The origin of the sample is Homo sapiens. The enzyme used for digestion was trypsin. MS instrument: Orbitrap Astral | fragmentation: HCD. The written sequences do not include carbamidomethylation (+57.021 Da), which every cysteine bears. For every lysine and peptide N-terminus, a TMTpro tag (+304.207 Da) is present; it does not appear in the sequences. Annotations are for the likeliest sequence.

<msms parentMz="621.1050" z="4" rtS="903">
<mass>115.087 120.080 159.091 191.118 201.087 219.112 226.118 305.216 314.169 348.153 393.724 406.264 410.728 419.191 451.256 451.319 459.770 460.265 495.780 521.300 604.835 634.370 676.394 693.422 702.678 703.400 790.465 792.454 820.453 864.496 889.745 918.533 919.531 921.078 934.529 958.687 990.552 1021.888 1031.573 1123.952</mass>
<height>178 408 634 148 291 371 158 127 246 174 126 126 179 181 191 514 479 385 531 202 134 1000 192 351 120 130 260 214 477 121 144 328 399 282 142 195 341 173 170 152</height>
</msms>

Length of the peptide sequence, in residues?
Number of residues: 16.

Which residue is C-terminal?
Lysine [K].

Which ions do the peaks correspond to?
451.319 -> y1 +K, 693.422 -> y3 +NQ, 918.533 -> y5 +PQ, 459.770 -> y5^2, 406.264 -> b1 +T, 634.370 -> b3 +ID, 820.453 -> b4 +W, 919.531 -> b5 +V, 990.552 -> b6 +A, 676.394 -> y3-NH3, 451.256 -> y5-NH3^2, 792.454 -> a4, 191.118 -> internal AF-CO, 201.087 -> internal AE, 219.112 -> internal AF, 226.118 -> internal PQ, 314.169 -> internal AEI, 348.153 -> internal FAE, 419.191 -> internal AFAE, 120.080 -> Imm-F, 159.091 -> Imm-W, 305.216 -> cleaved tag

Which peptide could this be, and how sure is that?
TIDWVAFAEIIPQNQK
Match confidence: near certain, 99%

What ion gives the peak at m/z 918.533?
m/z: 918.533 | Ion: y5 | Description: the last 5 residues (PQNQK), charge 1+